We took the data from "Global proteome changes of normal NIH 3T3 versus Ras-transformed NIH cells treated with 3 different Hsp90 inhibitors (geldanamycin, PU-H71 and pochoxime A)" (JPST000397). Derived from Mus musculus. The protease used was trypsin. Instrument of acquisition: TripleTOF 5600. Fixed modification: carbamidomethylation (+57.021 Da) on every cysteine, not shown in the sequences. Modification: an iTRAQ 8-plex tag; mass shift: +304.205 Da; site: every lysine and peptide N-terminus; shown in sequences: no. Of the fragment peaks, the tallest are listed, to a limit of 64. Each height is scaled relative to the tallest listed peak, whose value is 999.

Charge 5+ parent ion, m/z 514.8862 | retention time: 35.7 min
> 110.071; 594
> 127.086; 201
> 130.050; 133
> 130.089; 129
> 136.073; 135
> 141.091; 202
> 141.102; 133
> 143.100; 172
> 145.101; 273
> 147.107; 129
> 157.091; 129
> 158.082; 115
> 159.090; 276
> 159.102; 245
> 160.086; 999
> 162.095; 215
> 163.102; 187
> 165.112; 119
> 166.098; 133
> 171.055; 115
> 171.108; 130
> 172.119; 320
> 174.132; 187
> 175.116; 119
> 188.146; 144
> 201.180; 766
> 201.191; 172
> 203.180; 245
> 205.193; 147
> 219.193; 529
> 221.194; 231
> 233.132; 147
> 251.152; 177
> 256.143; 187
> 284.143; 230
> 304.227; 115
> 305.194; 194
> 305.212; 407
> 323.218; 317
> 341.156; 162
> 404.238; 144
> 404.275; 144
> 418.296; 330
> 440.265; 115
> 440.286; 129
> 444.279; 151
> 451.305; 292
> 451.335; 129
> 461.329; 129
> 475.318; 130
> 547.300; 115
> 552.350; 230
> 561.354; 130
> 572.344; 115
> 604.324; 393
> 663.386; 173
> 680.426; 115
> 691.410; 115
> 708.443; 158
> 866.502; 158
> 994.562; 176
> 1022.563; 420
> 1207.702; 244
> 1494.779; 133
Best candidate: RQFASQANMVGPWIQTK, probability 0.90
Modified residues: only the fixed ones
Molecular formula: C101[13C]14H184N32[15N]2O30S
Calculated mass: 2569.4049 Da
Error: -4.0 ppm
Matched intensity: 19%
Backbone bonds with an ion: 6 of 16
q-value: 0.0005
Protein: Alpha-actinin-4 (Actn4, P57780)
Location: 653-669
Organism: Mus musculus
Measured neutral mass: 2569.395 Da
Peaks accounted for:
> 110.071; 594 none
> 127.086; 201 none
> 130.050; 133 none
> 130.089; 129 none
> 136.073; 135 none
> 141.091; 202 none
> 141.102; 133 none
> 143.100; 172 none
> 145.101; 273 none
> 147.107; 129 none
> 157.091; 129 none
> 158.082; 115 none
> 159.090; 276 imm W
> 159.102; 245 none
> 160.086; 999 none
> 162.095; 215 none
> 163.102; 187 none
> 165.112; 119 none
> 166.098; 133 none
> 171.055; 115 none
> 171.108; 130 none
> 172.119; 320 none
> 174.132; 187 none
> 175.116; 119 none
> 188.146; 144 none
> 201.180; 766 none
> 201.191; 172 none
> 203.180; 245 none
> 205.193; 147 none
> 219.193; 529 none
> 221.194; 231 none
> 233.132; 147 none
> 251.152; 177 none
> 256.143; 187 none
> 284.143; 230 none
> 304.227; 115 none
> 305.194; 194 none
> 305.212; 407 tag ion
> 323.218; 317 none
> 341.156; 162 none
> 404.238; 144 b4^2
> 404.275; 144 none
> 418.296; 330 none
> 440.265; 115 none
> 440.286; 129 none
> 444.279; 151 none
> 451.305; 292 none
> 451.335; 129 none
> 461.329; 129 none
> 475.318; 130 none
> 547.300; 115 b7^2
> 552.350; 230 none
> 561.354; 130 none
> 572.344; 115 b2-17
> 604.324; 393 b8^2
> 663.386; 173 y3-17
> 680.426; 115 y3
> 691.410; 115 none
> 708.443; 158 a3
> 866.502; 158 none
> 994.562; 176 a6
> 1022.563; 420 b6
> 1207.702; 244 none
> 1494.779; 133 b11